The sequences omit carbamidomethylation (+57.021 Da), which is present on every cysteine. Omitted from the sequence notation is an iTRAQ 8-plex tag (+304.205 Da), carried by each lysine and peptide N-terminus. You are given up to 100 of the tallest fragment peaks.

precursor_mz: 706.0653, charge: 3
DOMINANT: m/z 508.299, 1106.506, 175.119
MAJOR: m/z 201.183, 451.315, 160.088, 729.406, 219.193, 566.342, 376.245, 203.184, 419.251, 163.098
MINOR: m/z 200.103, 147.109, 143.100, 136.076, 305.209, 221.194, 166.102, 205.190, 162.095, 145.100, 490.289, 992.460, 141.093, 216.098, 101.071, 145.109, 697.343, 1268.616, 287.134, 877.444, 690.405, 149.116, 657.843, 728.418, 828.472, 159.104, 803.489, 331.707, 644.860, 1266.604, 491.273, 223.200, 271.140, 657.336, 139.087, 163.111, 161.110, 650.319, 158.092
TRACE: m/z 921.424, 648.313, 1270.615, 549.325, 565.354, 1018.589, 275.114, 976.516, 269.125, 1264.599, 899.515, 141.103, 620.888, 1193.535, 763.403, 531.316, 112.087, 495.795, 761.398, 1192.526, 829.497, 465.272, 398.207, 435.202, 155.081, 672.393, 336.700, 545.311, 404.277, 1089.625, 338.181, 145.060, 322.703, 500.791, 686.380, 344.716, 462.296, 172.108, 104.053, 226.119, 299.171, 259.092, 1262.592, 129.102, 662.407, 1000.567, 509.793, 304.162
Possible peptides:
1. ANSLISGAAQAVYN[Deamidated]K, very strong, 99%
PTMs: deamidation on N14; Matched intensity: 22%; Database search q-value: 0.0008; Organism: Microcystis aeruginosa
Fragment assignments:
* 451.315 = y(1)
* 566.342 = y(2)
* 729.406 = y(3)
* 828.472 = y(4)
* 899.515 = y(5)
* 376.245 = b(1)
* 490.289 = b(2)
* 690.405 = b(4)
* 803.489 = b(5)
* 1018.589 = b(8)
* 1089.625 = b(9)
* 672.393 = b(4)-H2O
* 1000.567 = b(8)-H2O
* 462.296 = a(2)
* 549.325 = a(3)
* 662.407 = a(4)
* 101.071 = immonium Q
* 136.076 = immonium Y
* 305.209 = tag ion

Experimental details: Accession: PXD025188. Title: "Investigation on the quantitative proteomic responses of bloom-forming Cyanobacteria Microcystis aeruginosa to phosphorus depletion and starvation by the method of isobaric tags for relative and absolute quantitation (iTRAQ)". The sample is from Microcystis aeruginosa. Protease used: trypsin. Instrument: Q Exactive HF; fragmentation: HCD.